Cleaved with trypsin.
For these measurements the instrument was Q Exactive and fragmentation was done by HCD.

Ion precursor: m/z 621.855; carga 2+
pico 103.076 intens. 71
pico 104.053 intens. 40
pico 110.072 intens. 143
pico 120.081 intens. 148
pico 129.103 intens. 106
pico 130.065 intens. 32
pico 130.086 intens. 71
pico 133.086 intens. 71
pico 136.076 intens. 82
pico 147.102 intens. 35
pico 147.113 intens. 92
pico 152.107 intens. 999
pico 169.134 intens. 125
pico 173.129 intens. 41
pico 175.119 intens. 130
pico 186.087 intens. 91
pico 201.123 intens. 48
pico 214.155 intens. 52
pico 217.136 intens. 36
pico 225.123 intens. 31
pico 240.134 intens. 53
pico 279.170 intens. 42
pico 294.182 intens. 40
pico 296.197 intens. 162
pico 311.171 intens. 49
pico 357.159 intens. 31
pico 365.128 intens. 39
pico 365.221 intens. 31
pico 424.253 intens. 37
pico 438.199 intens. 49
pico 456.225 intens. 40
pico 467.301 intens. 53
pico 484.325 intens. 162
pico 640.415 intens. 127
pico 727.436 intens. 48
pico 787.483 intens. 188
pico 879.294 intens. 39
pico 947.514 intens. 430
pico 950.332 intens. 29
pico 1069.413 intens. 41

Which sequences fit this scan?
#1 VK[+68.0262]C[+57.0215]FGVPLVR	0.99

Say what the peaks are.
imm. F	120.081
y1	175.119
b2-NH3	279.170
b2	296.197
internal C[+57.0215]FG	365.128
b3	456.225
y4-NH3	467.301
y4	484.325
y6	640.415
y7	787.483
y8	947.514

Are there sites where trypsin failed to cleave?
None were missed.

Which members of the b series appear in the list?
b2 and b3.

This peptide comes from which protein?
Phosphoenolpyruvate carboxylase (ppc, Q8X743), residues 383 to 392.

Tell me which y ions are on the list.
y1, y4, y6, y7 and y8.